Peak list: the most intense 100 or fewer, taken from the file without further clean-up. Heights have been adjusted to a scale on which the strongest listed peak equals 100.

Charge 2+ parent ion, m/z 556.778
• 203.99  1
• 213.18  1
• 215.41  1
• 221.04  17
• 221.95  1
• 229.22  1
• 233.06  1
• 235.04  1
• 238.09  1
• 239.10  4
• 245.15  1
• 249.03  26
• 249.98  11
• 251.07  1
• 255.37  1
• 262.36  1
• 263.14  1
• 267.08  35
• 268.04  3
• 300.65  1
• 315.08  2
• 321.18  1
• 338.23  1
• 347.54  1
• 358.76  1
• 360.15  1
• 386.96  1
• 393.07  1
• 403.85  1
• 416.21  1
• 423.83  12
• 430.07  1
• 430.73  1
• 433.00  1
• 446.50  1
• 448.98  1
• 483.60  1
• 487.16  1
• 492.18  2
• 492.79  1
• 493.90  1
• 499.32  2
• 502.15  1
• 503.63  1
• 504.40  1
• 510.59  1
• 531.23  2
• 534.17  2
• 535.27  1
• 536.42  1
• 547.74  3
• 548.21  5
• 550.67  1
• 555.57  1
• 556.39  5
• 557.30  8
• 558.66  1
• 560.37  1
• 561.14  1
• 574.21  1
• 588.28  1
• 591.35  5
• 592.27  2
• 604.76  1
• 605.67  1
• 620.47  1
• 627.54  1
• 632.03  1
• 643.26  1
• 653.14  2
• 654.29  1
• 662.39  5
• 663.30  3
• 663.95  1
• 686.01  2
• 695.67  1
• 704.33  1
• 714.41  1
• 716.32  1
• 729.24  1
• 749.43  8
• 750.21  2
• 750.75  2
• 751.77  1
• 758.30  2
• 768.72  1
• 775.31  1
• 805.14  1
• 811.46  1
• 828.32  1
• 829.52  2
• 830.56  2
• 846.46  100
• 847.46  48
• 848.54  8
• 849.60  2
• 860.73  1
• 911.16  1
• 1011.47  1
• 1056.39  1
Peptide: EHPSAGPVYR
Match confidence: 99%
Other candidates: -
Modified residues: none
Formula: C49H73N15O15
Cleavages seen: 4 of 9
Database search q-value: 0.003
Precursor neutral mass: 1111.541 Da
Identified fragments: 591.35 [y5+], 662.39 [y6+], 749.43 [y7+], 846.46 [y8+], 423.83 [y8++], 267.08 [b2+], 829.52 [y8-NH3+], 249.03 [b2-H2O+], 239.10 [a2+], 547.74 [p-H2O++], 592.27 [y5+ M+1], 663.30 [y6+ M+1], 847.46 [y8+ M+1]

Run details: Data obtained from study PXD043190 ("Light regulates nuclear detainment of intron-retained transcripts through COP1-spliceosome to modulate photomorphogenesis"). organism=Arabidopsis thaliana. Experimental condition: genotype: DCS5 overexpression (YFP tag); treatment: immunoprecipitation bait DCS5 (YFP tag). enzyme=trypsin. The peptide ions were fragmented by HCD; the mass spectrometer was Orbitrap Fusion. The fragment scans are low resolution (about ±0.5 m/z).